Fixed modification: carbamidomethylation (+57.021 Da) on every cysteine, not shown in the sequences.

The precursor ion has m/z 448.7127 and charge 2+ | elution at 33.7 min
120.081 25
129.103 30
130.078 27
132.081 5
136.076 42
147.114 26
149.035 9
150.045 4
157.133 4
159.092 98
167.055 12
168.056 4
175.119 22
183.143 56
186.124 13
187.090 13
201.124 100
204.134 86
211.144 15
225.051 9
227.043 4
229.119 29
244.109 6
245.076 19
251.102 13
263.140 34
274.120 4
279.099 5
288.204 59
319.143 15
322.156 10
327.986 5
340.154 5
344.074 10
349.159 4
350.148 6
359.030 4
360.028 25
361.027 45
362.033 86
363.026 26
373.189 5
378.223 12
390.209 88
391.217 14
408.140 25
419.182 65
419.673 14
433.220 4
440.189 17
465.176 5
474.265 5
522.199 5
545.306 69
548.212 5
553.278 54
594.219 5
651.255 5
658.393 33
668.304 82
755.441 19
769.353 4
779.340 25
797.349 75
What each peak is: 147.114 y1, 204.134 y2, 553.278 y4, 668.304 y5, 797.349 y6, 229.119 b2, 129.103 y1-H2O, 186.124 y2-H2O, 373.189 y3-NH3, 779.340 y6-H2O, 201.124 a2, 244.109 WG internal, 245.076 ED internal, 251.102 DY-CO internal, 279.099 DY internal, 322.156 YW-CO internal, 350.148 YW internal, 408.140 EDY internal, 465.176 DYW internal, 522.199 DYWG internal, 594.219 EDYW internal, 136.076 imm. Y, 159.092 imm. W
Ranking:
1. VEDYWGK: 0.99
Mods: none | Chemical formula: C42H57N9O13 | Share of listed intensity explained: 46% | Backbone bonds with an ion: 5 of 6 | Protein match: ABC transporter, periplasmic substrate-binding protein, hypothetical (BruAb1_0010, Q57G01) | Location: 248-254 | Organism: Brucella abortus | Precursor neutral mass: 895.411 Da | Residues whose order the peaks leave open: Y4-W5
Likely interfering peptide: AAPIAADLR (2+), giving 175.119 y1, 288.204 y2, 474.265 y4, 545.306 y5, 658.393 y6, 755.441 y7

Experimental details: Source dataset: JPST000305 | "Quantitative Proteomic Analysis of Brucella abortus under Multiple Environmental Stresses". The sample was obtained from Brucella abortus. The sample: strain: 104-M; material: cells. The enzyme used for digestion was trypsin. The measurements were made on Q Exactive.